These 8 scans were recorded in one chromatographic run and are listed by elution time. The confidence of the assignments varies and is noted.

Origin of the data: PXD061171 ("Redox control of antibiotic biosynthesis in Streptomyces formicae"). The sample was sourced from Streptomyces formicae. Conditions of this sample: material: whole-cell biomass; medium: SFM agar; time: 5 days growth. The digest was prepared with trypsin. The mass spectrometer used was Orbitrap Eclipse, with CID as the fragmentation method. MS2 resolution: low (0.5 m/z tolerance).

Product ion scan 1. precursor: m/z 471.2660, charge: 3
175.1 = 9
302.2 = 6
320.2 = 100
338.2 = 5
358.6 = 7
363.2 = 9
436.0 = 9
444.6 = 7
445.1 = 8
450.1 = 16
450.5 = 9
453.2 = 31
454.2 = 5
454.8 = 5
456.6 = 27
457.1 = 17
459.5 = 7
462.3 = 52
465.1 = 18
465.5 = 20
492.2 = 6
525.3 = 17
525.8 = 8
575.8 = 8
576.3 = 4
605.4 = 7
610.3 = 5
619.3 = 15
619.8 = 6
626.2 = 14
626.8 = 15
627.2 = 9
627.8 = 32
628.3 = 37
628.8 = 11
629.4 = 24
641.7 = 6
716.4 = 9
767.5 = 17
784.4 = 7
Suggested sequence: [TMTpro]-RTTSGLETSR - 75%
Marked peaks: 175.1 is y1+ | 363.2 is y3+ | 465.5 is precursor-H2O+++ | 492.2 is y4+ | 525.3 is b7++ | 575.8 is b8++ | 605.4 is y5+ | 619.3 is b9++

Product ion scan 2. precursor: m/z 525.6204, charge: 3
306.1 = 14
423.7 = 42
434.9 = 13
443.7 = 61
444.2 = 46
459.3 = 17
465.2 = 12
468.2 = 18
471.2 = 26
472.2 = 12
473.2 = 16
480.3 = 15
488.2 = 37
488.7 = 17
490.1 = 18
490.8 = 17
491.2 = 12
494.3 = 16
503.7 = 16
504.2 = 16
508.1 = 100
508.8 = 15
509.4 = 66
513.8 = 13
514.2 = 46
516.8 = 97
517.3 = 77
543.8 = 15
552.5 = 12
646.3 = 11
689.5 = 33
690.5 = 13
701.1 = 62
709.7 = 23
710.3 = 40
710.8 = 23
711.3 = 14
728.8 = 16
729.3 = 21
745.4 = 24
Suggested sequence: not identified

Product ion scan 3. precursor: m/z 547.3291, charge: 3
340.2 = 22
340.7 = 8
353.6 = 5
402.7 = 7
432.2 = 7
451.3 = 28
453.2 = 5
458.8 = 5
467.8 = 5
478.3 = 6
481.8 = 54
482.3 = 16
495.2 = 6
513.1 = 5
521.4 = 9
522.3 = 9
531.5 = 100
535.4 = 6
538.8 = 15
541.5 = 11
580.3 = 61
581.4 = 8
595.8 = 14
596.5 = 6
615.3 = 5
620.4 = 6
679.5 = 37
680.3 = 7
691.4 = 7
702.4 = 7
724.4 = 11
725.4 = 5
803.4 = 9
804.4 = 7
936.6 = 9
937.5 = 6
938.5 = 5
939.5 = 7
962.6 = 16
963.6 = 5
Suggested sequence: unknown

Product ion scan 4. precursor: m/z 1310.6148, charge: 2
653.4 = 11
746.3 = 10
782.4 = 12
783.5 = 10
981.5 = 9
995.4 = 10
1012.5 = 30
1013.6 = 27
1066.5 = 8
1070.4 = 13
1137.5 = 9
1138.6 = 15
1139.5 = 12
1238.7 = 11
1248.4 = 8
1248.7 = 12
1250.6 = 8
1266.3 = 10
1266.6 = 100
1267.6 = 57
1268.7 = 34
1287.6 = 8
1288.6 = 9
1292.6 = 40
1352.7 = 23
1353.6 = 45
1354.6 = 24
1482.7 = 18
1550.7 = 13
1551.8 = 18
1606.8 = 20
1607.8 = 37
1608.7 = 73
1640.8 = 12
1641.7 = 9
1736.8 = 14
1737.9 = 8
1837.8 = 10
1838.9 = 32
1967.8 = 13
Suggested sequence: none found

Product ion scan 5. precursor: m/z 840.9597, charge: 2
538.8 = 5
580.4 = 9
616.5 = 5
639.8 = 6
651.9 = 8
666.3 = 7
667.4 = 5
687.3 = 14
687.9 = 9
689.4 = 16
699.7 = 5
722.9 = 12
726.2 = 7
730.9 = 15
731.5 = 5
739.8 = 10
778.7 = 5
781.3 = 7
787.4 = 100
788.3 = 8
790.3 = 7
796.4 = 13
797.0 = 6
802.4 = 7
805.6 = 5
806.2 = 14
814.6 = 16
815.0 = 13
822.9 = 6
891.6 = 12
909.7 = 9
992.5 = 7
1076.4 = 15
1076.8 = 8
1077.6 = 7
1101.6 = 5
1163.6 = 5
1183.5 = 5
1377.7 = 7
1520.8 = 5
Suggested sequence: unknown

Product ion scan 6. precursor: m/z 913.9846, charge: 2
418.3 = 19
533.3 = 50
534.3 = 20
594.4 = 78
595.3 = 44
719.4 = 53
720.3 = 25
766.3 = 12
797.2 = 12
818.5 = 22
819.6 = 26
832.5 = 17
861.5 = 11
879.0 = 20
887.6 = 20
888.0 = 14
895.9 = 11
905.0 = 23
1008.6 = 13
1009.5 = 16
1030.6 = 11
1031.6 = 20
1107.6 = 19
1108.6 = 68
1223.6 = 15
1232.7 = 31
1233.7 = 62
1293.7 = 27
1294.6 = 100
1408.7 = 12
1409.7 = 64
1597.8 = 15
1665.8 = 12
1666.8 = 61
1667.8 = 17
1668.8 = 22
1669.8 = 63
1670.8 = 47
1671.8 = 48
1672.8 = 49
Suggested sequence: no confident match

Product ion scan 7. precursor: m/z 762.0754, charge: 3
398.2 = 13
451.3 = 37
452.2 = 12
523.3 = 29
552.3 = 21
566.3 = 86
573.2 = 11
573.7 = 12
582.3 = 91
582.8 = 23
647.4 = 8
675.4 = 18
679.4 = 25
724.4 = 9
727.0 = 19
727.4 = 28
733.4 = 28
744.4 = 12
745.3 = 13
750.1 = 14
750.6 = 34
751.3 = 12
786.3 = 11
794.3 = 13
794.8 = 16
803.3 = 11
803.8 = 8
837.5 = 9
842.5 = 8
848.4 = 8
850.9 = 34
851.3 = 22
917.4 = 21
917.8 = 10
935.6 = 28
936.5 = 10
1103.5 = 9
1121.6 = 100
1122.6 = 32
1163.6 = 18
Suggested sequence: not identified

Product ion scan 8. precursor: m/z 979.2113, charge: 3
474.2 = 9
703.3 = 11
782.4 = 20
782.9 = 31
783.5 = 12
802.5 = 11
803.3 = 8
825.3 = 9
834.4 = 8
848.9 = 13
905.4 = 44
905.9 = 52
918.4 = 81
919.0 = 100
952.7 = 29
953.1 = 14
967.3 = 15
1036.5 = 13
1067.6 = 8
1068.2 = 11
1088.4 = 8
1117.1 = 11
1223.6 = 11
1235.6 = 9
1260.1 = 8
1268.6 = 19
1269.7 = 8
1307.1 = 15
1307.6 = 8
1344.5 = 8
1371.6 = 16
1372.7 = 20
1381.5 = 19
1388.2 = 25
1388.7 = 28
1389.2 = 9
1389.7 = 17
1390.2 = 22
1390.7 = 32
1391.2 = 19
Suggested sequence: not identified